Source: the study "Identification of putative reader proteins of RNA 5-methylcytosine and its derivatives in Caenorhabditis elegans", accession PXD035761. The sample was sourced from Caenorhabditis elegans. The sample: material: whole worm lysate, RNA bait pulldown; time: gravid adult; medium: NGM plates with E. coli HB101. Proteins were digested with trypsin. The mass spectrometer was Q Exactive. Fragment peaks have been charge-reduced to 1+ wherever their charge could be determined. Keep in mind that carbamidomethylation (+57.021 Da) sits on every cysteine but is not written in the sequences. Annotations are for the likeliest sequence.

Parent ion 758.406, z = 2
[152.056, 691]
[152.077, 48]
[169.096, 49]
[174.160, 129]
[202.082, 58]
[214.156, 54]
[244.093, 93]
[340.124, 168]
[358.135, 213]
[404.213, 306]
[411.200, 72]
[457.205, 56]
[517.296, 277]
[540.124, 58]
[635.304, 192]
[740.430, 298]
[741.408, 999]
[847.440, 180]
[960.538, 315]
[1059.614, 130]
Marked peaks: 202.082 = internal GSG; 244.093 = b2+; 340.124 = b3-H2O+; 358.135 = b3+; 457.205 = b4+; 635.304 = y7+; 847.440 = y9+; 960.538 = y10+; 1059.614 = y11+
Sequences that fit:
1. ENNVVIIVGETGSGK (0.90)
Modified residues: none
Molecular formula: C64H110N18O24
Theoretical neutral mass: 1514.7940 Da
Matched intensity: 32%
Species: Caenorhabditis elegans
Order not shown by the fragments: E1-N2, I7-V8, G9-K15